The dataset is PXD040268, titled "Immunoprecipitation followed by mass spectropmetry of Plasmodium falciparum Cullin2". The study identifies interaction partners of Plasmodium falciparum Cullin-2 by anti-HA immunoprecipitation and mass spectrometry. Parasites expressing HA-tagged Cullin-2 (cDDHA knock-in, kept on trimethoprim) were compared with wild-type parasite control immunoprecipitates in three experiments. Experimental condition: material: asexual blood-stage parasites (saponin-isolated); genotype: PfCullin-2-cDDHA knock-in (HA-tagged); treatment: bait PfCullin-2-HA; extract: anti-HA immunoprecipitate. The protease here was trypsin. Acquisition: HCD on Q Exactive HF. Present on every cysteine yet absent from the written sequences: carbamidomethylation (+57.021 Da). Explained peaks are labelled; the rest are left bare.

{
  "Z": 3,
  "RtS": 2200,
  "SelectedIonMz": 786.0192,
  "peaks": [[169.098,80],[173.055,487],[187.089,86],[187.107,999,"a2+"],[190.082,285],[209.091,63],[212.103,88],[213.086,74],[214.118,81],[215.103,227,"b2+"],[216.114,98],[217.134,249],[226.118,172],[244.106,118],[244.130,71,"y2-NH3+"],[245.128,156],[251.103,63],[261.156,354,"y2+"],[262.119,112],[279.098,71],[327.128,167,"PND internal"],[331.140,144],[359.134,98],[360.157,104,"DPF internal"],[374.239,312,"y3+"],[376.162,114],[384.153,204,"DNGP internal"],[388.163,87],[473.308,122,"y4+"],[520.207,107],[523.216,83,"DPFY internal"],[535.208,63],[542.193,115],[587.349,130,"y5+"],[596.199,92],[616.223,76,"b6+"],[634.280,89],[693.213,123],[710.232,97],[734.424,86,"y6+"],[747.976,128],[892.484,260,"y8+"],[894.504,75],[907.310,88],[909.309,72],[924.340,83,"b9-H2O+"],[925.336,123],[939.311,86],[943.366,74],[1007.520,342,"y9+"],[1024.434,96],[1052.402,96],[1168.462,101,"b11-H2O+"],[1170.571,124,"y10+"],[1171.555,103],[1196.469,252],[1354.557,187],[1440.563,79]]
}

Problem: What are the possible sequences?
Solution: DVDDNGPNDPFYDGTFNVLNK 99%

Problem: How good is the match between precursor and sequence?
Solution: Referenced to the computed m/z of 786.0170, the error is +2.8 ppm.

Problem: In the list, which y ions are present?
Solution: y2, y3, y4, y5, y6, y8, y9 and y10.

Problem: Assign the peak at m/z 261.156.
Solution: That peak, m/z 261.156, is y2+: the last 2 residues (NK), charge 1+.